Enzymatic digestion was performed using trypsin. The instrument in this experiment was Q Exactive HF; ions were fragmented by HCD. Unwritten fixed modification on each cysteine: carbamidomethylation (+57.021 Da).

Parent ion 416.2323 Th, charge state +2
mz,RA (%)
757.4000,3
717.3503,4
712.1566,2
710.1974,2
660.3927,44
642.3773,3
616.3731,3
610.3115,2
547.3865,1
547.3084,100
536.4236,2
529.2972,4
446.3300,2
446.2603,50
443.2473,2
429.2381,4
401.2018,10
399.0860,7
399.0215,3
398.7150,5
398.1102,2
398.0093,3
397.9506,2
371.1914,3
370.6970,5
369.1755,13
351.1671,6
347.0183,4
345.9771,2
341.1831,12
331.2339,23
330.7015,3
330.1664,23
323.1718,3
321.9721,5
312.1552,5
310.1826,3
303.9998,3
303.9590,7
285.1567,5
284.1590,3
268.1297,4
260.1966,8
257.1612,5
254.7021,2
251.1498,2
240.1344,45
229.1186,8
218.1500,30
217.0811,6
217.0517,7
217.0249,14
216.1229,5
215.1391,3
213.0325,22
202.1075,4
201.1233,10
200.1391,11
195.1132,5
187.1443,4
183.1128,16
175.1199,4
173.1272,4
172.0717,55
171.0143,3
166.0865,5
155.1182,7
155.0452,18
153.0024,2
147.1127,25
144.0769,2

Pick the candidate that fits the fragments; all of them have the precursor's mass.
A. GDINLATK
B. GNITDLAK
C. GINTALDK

Option B. How many b and y ions does each candidate match? 1 for A, 9 for B and 4 for C.

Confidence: very high, 99%
Peak assignments:
m/z 144.0769: a2
m/z 147.1127: y1
m/z 155.0452: b2-NH3
m/z 172.0717: b2
m/z 187.1443: int. IT-CO
m/z 200.1391: y2-H2O
m/z 201.1233: y2-NH3
m/z 215.1391: int. IT
m/z 217.0811: int. TD
m/z 218.1500: y2
m/z 229.1186: int. DL
m/z 257.1612: a3
m/z 268.1297: b3-NH3
m/z 285.1567: b3
m/z 312.1552: int. ITD-H2O
m/z 330.1664: int. ITD
m/z 330.7015: y6++
m/z 331.2339: y3
m/z 369.1755: b4-NH3
m/z 401.2018: int. TDLA
m/z 429.2381: y4-NH3
m/z 443.2473: int. ITDL
m/z 446.2603: y4
m/z 529.2972: y5-H2O
m/z 547.3084: y5
m/z 642.3773: y6-H2O
m/z 660.3927: y6